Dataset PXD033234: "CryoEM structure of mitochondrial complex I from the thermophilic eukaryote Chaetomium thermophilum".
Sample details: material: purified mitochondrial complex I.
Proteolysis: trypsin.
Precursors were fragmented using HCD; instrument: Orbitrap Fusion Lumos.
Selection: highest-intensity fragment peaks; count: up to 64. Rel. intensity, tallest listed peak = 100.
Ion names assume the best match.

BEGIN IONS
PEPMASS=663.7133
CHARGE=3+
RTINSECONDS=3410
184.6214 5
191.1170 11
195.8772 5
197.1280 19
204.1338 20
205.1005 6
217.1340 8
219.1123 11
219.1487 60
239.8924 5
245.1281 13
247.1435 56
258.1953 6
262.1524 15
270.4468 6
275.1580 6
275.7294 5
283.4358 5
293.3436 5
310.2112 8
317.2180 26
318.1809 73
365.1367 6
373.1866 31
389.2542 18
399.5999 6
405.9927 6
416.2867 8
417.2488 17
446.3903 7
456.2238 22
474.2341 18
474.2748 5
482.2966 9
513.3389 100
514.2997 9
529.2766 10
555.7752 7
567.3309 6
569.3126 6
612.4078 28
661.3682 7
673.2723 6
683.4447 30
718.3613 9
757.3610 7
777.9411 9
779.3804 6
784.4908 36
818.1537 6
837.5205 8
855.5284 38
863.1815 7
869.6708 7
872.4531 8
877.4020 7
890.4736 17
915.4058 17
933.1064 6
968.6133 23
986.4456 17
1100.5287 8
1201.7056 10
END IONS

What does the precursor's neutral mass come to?
1988.118 Da, found by subtracting 1.00728 from the m/z and multiplying the difference by 3.

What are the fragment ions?
204.1338 is y2 +GK, 317.2180 is y3 +I, 416.2867 is y4 +V, 513.3389 is y5 +P, 612.4078 is y6 +V, 683.4447 is y7 +A, 784.4908 is y8 +T, 855.5284 is y9 +A, 968.6133 is y10 +L, 247.1435 is b2 +FV, 318.1809 is b3 +A, 417.2488 is b4 +V, 514.2997 is b5 +P, 661.3682 is b6 +F, 890.4736 is b8 +QT, 837.5205 is y9-H2O, 777.9411 is y15-H2O 2+, 219.1487 is a2, 389.2542 is a4, 197.1280 is VP internal, 217.1340 is PF-CO internal, 245.1281 is PF internal, 310.2112 is PVI internal, 373.1866 is PFQ internal, 474.2341 is PFQT internal, 718.3613 is PFQTML internal

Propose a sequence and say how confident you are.
FVAVPFQTMLATAVPVIGK
Match confidence: 0.99
Also possible: n/a

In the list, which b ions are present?
b2, b3, b4, b5, b6 and b8.

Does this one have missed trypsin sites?
No missed sites.

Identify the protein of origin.
Signal peptidase complex subunit 2 (CTHT_0009190, G0S091, Chaetomium thermophilum), residues 158 to 176.